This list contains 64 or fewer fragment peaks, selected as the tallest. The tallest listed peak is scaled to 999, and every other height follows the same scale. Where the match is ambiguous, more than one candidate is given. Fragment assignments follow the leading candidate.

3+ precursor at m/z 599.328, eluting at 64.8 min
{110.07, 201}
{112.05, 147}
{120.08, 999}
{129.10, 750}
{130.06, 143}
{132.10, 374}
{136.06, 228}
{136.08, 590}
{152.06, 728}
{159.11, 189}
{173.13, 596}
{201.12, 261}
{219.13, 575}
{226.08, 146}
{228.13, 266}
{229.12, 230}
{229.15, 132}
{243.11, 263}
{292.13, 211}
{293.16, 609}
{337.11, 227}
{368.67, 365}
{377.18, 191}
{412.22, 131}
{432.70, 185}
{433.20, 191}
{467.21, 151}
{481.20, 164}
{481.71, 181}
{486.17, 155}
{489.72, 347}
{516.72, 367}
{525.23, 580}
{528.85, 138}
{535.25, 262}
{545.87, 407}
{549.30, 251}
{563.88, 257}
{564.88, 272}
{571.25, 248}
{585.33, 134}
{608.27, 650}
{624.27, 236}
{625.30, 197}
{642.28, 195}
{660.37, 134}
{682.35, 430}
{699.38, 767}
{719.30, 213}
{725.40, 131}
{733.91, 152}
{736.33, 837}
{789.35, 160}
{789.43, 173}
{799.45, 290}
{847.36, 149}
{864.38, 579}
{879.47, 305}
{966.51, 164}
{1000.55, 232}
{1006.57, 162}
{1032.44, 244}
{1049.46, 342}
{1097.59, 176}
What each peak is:
m/z 132.10: y1 +L
m/z 219.13: y2 +S
m/z 1000.55: y8
m/z 1097.59: y9 +P
m/z 549.30: y9(2+)
m/z 585.33: b6
m/z 699.38: b7 +N
m/z 1006.57: b10 +PPL
m/z 725.40: b13(2+) +KEW
m/z 789.43: b14(2+) +Q
m/z 201.12: y2-H2O
m/z 682.35: b7-NH3
Likeliest peptide: KLASQGNPPLKEWQSL
Certainty: highly likely, 90%
Intensity explained: 19%; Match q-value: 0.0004; Protein match: Peroxisomal bifunctional enzyme (EHHADH, Q08426); Location: 700-715; Organism: Homo sapiens; Stretches of unproven order: K1-G6, P9-L10, K11-W13

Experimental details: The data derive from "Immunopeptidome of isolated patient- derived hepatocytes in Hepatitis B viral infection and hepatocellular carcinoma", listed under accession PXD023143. The sample was taken from Homo sapiens. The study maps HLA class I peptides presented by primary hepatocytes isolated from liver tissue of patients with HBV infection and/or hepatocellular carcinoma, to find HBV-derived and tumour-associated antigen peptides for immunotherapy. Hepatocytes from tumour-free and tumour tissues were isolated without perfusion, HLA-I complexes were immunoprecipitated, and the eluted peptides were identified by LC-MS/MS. No enzymatic digestion preceded the measurement of these peptides. Data were collected with HCD fragmentation on Orbitrap Fusion Lumos.